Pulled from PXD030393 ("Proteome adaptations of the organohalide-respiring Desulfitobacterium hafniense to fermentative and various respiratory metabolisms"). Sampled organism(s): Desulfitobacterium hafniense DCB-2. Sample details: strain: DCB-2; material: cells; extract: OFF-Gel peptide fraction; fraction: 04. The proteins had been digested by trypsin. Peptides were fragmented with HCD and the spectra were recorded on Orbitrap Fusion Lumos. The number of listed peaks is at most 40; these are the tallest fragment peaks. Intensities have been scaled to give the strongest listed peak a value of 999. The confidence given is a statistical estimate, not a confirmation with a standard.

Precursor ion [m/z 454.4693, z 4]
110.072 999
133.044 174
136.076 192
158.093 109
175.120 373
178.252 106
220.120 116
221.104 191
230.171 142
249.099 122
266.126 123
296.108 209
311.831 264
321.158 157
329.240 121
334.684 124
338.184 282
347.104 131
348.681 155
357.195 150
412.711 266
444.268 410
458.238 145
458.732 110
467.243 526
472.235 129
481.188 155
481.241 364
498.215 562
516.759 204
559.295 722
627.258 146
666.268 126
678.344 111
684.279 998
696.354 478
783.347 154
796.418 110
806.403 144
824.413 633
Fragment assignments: 175.12: y1, 338.18: y2, 498.22: y3, 627.26: y4, 684.28: y5, 783.35: y6, 329.24: b1, 444.27: b2, 559.30: b3, 696.35: b4, 348.68: b4++, 824.41: b5, 412.71: b5++, 481.24: b6++, 516.76: b7++, 158.09: y1-NH3, 481.19: y3-NH3, 666.27: y5-H2O, 678.34: b4-H2O, 806.40: b5-H2O, 472.24: b6-H2O++, 796.42: a5, 266.13: internal-HQ, 347.10: internal-GEC(+57.02), 110.07: H immonium, 133.04: C(cam) immonium, 136.08: Y immonium, 230.17: cleaved tag
Putative peptide: (+229.16)-VDN(+0.98)HQHAVGEC(+57.02)YR
How sure: 99%
Other candidates: none
Chemical formula: C73[13C]4H116N23[15N]O25S | Share of listed intensity explained: 79% | Backbone bonds with an ion: 12 of 12 | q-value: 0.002 | Source protein: Valine--tRNA ligase (valS, B8FVG4) | Protein positions: 338-350 | Taxon: Desulfitobacterium hafniense